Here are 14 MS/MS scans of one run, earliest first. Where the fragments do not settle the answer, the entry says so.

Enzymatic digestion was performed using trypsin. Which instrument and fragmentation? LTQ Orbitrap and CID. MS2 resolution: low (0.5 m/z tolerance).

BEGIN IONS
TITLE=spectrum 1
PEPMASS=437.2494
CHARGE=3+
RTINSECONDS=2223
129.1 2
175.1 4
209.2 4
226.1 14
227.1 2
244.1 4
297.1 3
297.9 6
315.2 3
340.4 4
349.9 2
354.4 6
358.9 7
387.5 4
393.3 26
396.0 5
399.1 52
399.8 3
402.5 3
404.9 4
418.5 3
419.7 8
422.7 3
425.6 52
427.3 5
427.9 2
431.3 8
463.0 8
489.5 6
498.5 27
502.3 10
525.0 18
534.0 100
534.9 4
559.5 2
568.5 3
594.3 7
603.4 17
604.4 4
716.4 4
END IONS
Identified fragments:
m/z 534.0: y11^2+
m/z 399.1: y12^3+
m/z 498.5: y10^2+
m/z 393.3: y12-H2O^3+ or y12-NH3^3+
m/z 525.0: y11-H2O^2+
m/z 603.4: y6
m/z 226.1: b2-H2O
m/z 502.3: y5
m/z 358.9: y7^2+
m/z 594.3: b6
m/z 354.4: b7^2+
m/z 427.3: y8^2+
m/z 244.1: b2
m/z 604.4: y6 isotope
m/z 175.1: y1
m/z 716.4: y7
m/z 315.2: b3
Plausible peptides:
- DKAAAHLTAGAKR	very strong, 99%
Error: +0.1 ppm; Intensity explained: 69%; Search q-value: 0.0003

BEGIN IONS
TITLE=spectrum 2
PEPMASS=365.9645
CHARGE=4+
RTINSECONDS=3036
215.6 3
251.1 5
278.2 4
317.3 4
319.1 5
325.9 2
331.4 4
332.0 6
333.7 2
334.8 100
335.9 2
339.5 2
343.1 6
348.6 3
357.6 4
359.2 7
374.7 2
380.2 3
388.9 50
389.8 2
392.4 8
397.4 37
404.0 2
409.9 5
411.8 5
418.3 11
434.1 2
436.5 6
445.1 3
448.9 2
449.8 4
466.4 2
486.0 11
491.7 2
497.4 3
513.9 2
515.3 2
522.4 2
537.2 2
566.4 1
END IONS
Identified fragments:
m/z 334.8: y6^2+
m/z 397.4: b7^2+
m/z 418.3: y4
m/z 392.4: y7^2+
m/z 319.1: y3
m/z 497.4: y9^2+
Plausible peptides:
- KKPNPIDIHVGSR	very strong, 99%
Error: +2.0 ppm; Intensity explained: 50%; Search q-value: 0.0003

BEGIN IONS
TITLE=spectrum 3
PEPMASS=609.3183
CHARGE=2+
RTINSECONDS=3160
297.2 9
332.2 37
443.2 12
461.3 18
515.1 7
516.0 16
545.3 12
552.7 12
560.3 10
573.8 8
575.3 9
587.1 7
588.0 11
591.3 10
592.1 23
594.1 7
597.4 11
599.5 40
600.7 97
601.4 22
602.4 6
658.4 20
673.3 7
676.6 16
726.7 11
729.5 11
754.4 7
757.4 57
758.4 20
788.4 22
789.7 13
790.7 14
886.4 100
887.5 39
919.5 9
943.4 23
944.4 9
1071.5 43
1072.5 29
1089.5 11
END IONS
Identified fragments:
m/z 886.4: b8
m/z 600.7: parent-H2O^2+
m/z 757.4: b7
m/z 1071.5: b10
m/z 887.5: b8 isotope
m/z 332.2: y3
m/z 1072.5: b10 isotope
m/z 943.4: b9
m/z 758.4: b7 isotope
m/z 658.4: b6
m/z 461.3: y4
m/z 545.3: b5
m/z 443.2: y4-H2O
m/z 1089.5: y9
m/z 560.3: y5
m/z 944.4: b9 isotope
m/z 573.8: y10^2+
m/z 673.3: y6
Plausible peptides:
- AGMRELVEGQK	weak, 50%
- AGMREIVEGQK	weak, 50%
Mass alone cannot separate the I and L versions.

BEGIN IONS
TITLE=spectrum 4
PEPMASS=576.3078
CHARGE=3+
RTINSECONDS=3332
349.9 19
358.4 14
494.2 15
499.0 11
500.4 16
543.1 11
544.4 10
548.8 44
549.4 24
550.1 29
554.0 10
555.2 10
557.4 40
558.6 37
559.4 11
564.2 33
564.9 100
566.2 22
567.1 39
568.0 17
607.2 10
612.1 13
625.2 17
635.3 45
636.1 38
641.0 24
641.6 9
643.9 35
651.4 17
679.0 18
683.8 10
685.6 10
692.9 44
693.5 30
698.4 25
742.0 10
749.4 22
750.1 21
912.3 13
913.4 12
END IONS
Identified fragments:
m/z 635.3: y13^2+
m/z 692.9: y14^2+
m/z 698.4: y7
m/z 549.4: y11^2+
m/z 749.4: y15^2+
m/z 349.9: y7^2+
m/z 499.0: y10^2+
m/z 607.2: y12^2+
Plausible peptides:
- QTIDGDTAQVGPGIAKR	very strong, 99%
Error: +0.4 ppm; Intensity explained: 22%; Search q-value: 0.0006

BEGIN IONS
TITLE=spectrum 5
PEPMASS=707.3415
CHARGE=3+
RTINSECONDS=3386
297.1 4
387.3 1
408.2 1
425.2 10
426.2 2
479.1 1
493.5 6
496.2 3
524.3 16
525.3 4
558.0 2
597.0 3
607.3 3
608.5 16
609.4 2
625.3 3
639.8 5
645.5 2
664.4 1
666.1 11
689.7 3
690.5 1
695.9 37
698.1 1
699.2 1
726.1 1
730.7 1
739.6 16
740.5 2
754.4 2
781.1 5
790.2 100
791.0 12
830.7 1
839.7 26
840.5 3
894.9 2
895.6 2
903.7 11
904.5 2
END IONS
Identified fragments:
m/z 790.2: y14^2+
m/z 839.7: y15^2+
m/z 739.6: y13^2+
m/z 524.3: b5-H2O
m/z 608.5: y11^2+
m/z 666.1: y12^2+
m/z 903.7: y16^2+
m/z 425.2: b4-H2O
m/z 297.1: b3-H2O
m/z 625.3: b6-H2O
m/z 558.0: y10^2+
m/z 426.2: b4-H2O isotope
Plausible peptides:
- EGQQVTFDTEPDRMGKGPK	strong, 90%
Error: +1.1 ppm; Intensity explained: 66%; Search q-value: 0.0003

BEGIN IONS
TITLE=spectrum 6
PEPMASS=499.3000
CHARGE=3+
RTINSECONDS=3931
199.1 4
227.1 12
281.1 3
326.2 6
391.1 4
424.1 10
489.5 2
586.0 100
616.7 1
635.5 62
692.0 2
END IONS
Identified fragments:
m/z 586.0: y12^2+
m/z 635.5: y13^2+
m/z 227.1: b2
m/z 424.1: y13^3+
m/z 326.2: b3
m/z 199.1: a2
Plausible peptides:
- LLVPAGTEGVKVNAK	weak, 60%

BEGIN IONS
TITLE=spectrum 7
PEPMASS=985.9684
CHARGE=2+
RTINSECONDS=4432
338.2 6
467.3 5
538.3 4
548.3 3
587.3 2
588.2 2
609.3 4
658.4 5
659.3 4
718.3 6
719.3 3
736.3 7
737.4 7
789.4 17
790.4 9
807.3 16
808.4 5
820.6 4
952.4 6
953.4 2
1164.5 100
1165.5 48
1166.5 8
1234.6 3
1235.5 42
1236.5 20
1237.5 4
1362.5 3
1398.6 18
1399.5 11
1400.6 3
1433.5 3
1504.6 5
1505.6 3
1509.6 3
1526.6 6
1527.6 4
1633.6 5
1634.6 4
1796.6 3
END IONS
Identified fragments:
m/z 1164.5: y10
m/z 1165.5: y10 isotope
m/z 1235.5: y11
m/z 1236.5: y11 isotope
m/z 1398.6: y12
m/z 789.4: b7-H2O
m/z 807.3: b7
m/z 1399.5: y12 isotope
m/z 736.3: b6
m/z 1526.6: y13
m/z 952.4: y8
m/z 718.3: b6-H2O
m/z 338.2: y2
m/z 1633.6: b15
m/z 467.3: y3
m/z 808.4: b7 isotope
m/z 1504.6: b14
m/z 820.6: y14^2+
m/z 538.3: y4
m/z 1634.6: b15 isotope
m/z 1527.6: y13 isotope
m/z 609.3: y5
m/z 1505.6: b14 isotope
m/z 1509.6: y13-NH3
m/z 1796.6: b16
m/z 1433.5: b13
m/z 1362.5: b12
m/z 1234.6: b11
m/z 953.4: y8 isotope
Plausible peptides:
- MTVIQYAPDSQQAAEYR	very strong, 99%
Error: +0.9 ppm; Intensity explained: 88%; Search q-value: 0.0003

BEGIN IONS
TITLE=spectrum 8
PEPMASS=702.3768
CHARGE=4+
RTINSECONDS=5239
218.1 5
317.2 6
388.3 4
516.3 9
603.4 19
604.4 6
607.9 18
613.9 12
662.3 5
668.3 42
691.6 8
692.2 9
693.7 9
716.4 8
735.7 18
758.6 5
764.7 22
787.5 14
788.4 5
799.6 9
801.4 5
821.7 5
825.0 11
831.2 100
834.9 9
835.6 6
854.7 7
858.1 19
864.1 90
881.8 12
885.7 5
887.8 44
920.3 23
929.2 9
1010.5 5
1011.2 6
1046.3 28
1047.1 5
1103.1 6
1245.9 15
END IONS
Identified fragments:
m/z 831.2: b24^3+
m/z 864.1: b25^3+
m/z 887.8: b26^3+
m/z 1046.3: b20^2+
m/z 764.7: b22^3+ or y22-H2O^3+
m/z 603.4: y6
m/z 735.7: b21^3+
m/z 1245.9: b24^2+
m/z 787.5: y8
m/z 799.6: b15^2+
m/z 929.2: b18^2+
m/z 516.3: y5
m/z 834.9: b16^2+
m/z 716.4: y7
m/z 604.4: y6 isotope
m/z 317.2: y3
m/z 885.7: b17^2+
m/z 218.1: y2
m/z 788.4: y8 isotope
m/z 662.3: y13^2+
m/z 388.3: y4
Plausible peptides:
- AVLLTDRHFAGSDTLATSYALSQAVAK	very strong, 99%
Error: +4.3 ppm; Intensity explained: 67%; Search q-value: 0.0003

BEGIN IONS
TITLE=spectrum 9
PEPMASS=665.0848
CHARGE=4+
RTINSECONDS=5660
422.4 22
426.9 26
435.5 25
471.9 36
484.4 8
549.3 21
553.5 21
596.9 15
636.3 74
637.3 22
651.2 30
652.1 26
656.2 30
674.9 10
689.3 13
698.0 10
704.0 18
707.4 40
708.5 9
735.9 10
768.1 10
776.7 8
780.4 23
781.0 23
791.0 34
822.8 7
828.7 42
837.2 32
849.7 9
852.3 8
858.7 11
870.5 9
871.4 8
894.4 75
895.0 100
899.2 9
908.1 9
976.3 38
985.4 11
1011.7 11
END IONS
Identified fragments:
m/z 894.4: b15^2+
m/z 636.3: y5
m/z 828.7: b21^3+
m/z 707.4: y6
m/z 976.3: b16^2+
m/z 471.9: b8^2+
m/z 791.0: b20^3+
m/z 837.2: b14^2+
m/z 651.2: b16^3+
m/z 780.4: b13^2+
m/z 637.3: y5 isotope
m/z 422.4: b7^2+
m/z 549.3: y4
m/z 553.5: b9^2+
m/z 704.0: b18^3+
m/z 596.9: b15^3+
m/z 858.7: y14^2+
m/z 985.4: y8
m/z 1011.7: b17^2+
m/z 674.9: b17^3+
m/z 708.5: y6 isotope
m/z 870.5: y7
m/z 908.1: y15^2+
m/z 852.3: y7-H2O
m/z 776.7: y13^2+
Plausible peptides:
- YHIGQPFVYPKNDLDYASNFLR	very strong, 99%
Error: +1.0 ppm; Intensity explained: 67%; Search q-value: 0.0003

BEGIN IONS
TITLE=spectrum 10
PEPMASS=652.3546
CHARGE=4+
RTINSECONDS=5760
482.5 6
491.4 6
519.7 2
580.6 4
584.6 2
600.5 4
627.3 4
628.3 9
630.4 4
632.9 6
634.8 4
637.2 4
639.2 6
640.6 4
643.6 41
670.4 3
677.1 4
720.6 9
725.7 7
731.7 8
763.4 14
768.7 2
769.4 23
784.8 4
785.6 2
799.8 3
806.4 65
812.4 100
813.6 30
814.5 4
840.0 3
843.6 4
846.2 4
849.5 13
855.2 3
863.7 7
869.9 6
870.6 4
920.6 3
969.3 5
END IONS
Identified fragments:
m/z 769.4: y21^3+
m/z 628.3: b12^2+
m/z 720.6: y13^2+
m/z 670.4: b6
Plausible peptides:
- ATEIRVPTLGESVSEATVGTWFKK	very strong, 99%
Error: +5.4 ppm; Intensity explained: 10%; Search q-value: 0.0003

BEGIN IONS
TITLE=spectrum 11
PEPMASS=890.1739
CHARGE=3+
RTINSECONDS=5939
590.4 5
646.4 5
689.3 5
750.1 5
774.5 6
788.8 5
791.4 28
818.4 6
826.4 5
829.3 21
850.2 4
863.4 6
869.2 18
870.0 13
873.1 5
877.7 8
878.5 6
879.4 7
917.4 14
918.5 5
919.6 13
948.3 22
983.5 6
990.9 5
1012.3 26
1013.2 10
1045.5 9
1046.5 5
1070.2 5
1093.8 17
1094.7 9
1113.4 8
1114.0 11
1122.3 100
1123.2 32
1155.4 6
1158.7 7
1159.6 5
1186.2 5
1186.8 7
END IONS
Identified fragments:
m/z 1122.3: y23^2+
m/z 791.4: y24^3+
m/z 1012.3: y21^2+
m/z 948.3: y19^2+
m/z 1093.8: y22^2+
m/z 917.4: y9
m/z 1045.5: y10
m/z 1158.7: y11
m/z 983.5: y20^2+
m/z 774.5: b8
m/z 818.4: y8
m/z 1046.5: y10 isotope
m/z 918.5: y9 isotope
m/z 1186.2: y24^2+
m/z 689.3: y7
m/z 646.4: b6
m/z 1159.6: y11 isotope
m/z 750.1: y15^2+
Plausible peptides:
- ALLKGYGAPVAEGVAILKVEEAEAAAK	very strong, 99%
Error: +5.7 ppm; Intensity explained: 57%; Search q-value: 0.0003

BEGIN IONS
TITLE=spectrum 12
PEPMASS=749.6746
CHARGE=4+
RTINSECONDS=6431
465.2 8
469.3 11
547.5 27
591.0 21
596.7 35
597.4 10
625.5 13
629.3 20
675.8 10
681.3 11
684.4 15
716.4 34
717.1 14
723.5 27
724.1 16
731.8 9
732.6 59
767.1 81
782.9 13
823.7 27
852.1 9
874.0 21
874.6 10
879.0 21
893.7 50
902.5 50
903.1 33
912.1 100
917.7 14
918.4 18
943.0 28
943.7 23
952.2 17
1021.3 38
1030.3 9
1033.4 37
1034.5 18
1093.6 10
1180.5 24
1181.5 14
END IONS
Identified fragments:
m/z 767.1: y13^2+
m/z 732.6: b14^2+
m/z 902.5: y16^2+
m/z 716.4: y12^2+
m/z 723.5: b6-H2O or b14-H2O^2+
m/z 547.5: b10^2+
m/z 823.7: y14^2+
m/z 874.0: y15^2+
m/z 952.2: y17^2+
m/z 625.5: b12^2+
m/z 782.9: b15^2+
m/z 469.3: b8^2+
m/z 1093.6: b10
m/z 675.8: b13^2+
m/z 1030.3: y19^2+
Plausible peptides:
- MIVIRQPVGVVGTITPWNFPAAMITRK	strong, 90%
Error: +1.0 ppm; Intensity explained: 41%; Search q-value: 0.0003

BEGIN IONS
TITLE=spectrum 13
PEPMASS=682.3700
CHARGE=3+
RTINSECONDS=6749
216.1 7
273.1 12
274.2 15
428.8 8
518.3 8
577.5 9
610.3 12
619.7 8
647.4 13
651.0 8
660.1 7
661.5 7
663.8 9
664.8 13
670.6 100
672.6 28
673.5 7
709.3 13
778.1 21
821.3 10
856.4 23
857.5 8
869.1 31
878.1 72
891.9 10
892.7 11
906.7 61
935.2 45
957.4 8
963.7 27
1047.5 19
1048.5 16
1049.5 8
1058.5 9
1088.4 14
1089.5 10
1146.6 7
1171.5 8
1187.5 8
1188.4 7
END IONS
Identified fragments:
m/z 878.1: b16^2+
m/z 906.7: b17^2+
m/z 935.2: b18^2+
m/z 869.1: b16-H2O^2+
m/z 963.7: b19^2+
m/z 856.4: y9-H2O
m/z 778.1: b14^2+
m/z 1088.4: y11
m/z 709.3: b13^2+ or y8-H2O
m/z 273.1: y4-H2O
m/z 610.3: y7-H2O
m/z 1089.5: y11 isotope
m/z 577.5: b11-H2O^2+
m/z 1058.5: b10
m/z 857.5: y9-H2O isotope
m/z 957.4: b9
m/z 1171.5: b11
m/z 651.0: b12-H2O^2+
m/z 216.1: y3-H2O
m/z 660.1: b12^2+
Plausible peptides:
- LGDTTVKELTIFVHSLGGGT	very strong, 99%
Error: +2.0 ppm; Intensity explained: 57%; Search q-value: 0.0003

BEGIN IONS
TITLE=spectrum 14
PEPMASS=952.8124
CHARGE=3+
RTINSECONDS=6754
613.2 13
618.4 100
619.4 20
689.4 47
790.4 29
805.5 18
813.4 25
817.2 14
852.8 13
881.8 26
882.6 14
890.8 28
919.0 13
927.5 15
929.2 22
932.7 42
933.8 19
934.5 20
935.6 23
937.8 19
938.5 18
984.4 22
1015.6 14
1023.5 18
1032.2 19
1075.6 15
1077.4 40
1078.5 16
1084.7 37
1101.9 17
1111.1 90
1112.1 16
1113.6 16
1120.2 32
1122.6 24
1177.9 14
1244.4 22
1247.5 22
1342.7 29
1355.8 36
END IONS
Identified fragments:
m/z 618.4: y6
m/z 1111.1: b22-H2O^2+
m/z 689.4: y7
m/z 1077.4: b10
m/z 1084.7: b21^2+
m/z 1355.8: b27^2+
m/z 1120.2: b22^2+
m/z 790.4: y8
m/z 890.8: y18^2+
m/z 1122.6: y22^2+
m/z 1247.5: b12
m/z 619.4: y6 isotope
m/z 805.5: y16^2+
m/z 1078.5: b10 isotope
m/z 1113.6: y22-H2O^2+
m/z 1075.6: b21-H2O^2+ or y11-H2O
m/z 817.2: b16^2+
m/z 613.2: b6
Plausible peptides:
- VAEALEYGMIGINTGLMSSETAPFGGIK	strong, 90%
Error: +2.4 ppm; Intensity explained: 57%; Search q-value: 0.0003